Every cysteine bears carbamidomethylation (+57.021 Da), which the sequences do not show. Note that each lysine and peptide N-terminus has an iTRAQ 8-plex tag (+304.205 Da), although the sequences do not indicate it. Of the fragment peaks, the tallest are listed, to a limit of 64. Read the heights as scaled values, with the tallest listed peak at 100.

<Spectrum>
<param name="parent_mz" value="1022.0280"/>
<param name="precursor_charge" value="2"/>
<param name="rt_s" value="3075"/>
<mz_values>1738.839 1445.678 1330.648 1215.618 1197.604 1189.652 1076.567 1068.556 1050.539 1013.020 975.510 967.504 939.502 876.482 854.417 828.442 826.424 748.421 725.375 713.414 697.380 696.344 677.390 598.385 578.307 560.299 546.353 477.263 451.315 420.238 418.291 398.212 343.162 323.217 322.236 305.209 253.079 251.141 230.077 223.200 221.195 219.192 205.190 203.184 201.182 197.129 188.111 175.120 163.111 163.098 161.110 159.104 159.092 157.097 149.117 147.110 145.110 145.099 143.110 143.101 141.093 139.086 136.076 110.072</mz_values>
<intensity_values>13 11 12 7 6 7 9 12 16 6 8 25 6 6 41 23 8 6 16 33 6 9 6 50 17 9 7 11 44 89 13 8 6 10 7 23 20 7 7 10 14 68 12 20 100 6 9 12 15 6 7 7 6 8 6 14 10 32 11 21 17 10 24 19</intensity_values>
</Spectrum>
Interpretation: DGTFELTFN(deam)DFK (0.99)
PTMs: deamidation on N9 | Matched intensity: 43% | Bond coverage: 11 of 11 | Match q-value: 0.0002 | Precursor neutral mass: 2042.041 Da | Stretches of unproven order: none
What each peak is: [(420.238, "b1"), (598.385, "y2"), (451.315, "y1"), (854.417, "b5"), (713.414, "y3"), (967.504, "b6"), (828.442, "y4"), (578.307, "b3"), (725.375, "b4"), (1050.539, "b7-H2O"), (1068.556, "b7"), (1330.648, "b9"), (477.263, "b2"), (1445.678, "b10"), (560.299, "b3-H2O"), (1076.567, "y6"), (826.424, "a5"), (975.510, "y5"), (1215.618, "b8"), (1189.652, "y7"), (1013.020, "prec-H2O 2+"), (1197.604, "b8-H2O"), (697.380, "a4")]

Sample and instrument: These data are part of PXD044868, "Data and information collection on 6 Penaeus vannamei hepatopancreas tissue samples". Taxon: Penaeus vannamei. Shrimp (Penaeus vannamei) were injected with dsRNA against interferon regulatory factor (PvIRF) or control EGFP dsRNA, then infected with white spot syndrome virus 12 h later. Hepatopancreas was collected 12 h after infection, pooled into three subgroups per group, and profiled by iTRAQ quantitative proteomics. Sample details: material: hepatopancreas; treatment: white spot syndrome virus infection; time: 12 h post infection. Proteins were digested with trypsin. The instrument in this experiment was Q Exactive HF.